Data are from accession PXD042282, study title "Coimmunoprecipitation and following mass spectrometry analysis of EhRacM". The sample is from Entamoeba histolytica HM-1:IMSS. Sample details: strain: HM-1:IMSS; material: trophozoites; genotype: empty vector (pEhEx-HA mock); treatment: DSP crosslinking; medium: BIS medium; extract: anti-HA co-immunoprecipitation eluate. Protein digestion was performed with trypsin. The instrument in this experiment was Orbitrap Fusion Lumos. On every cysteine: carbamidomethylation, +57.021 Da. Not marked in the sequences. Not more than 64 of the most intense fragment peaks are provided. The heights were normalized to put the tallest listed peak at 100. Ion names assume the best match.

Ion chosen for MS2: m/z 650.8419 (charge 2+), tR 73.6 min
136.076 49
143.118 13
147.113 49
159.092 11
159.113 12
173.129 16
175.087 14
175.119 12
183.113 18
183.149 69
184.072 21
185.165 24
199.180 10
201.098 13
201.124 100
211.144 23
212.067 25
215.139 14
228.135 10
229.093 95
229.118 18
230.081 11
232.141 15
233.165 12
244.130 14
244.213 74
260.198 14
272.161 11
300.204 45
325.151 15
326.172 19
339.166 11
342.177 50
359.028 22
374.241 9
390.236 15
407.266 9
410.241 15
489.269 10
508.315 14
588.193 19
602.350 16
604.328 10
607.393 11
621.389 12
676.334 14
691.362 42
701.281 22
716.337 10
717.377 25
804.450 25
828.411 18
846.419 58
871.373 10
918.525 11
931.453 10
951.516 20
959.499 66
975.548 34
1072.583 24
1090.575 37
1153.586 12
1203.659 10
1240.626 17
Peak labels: y1 +K = 147.113; y2 +L = 260.198; y3 +N = 374.241; y4 +D = 489.269; y5 +L = 602.350; y6 +D = 717.377; y7 +E = 846.419; y8 +I = 959.499; y9 +L = 1072.583; b2 +NN = 229.093; b3 +L = 342.177; y7-H2O = 828.411; b2-NH3 = 212.067; b3-NH3 = 325.151; a2 = 201.098
Candidates, best first:
* NNLIEDLDNLK (confidence 0.99)
PTMs: none
Elemental formula: C55H93N15O21
Theoretical neutral mass: 1299.6670 Da
Precursor mass error: +1.7 ppm
Bonds covered: 9 of 10
Source protein: Leucine-rich repeat containing protein (EHI_068190, C4LU12)
Neutral mass: 1299.669 Da